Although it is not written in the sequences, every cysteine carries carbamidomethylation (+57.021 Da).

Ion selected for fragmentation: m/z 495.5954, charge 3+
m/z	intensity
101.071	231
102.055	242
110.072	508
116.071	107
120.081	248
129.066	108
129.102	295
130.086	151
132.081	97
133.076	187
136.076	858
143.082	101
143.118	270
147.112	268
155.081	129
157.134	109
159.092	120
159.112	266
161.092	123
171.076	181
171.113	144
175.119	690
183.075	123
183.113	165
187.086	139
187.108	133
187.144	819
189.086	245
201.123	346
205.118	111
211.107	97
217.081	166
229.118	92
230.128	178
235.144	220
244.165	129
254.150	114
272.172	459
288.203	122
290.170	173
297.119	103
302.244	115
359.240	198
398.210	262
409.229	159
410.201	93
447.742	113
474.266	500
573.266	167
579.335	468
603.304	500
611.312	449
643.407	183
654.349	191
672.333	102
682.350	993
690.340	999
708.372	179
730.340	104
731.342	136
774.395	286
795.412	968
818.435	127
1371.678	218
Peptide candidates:
  IDRPEAISEDALR (confidence 99%)
Mods: none
Formula: C62H105N19O23
Calculated mass: 1483.7631 Da
Precursor mass error: +0.9 ppm
Share of listed intensity explained: 33%
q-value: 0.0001
From protein: small monomeric GTPase (sar1ab, B7ZD40)
Protein positions: 136-148
Measured neutral mass: 1483.764 Da
Peak annotations:
690.340 y6
682.350 b6
175.119 y1
474.266 y4
603.304 y5
611.312 b5
201.123 a2
102.055 imm. E
1371.678 y12
359.240 y3
288.203 y2
672.333 y6-H2O
211.107 b2-H2O
229.118 b2

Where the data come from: organism=Danio rerio. The sample: material: larval heads. Digestion of the proteins employed trypsin. Measured on Q Exactive. Note that fragments of known charge are reported as if singly charged.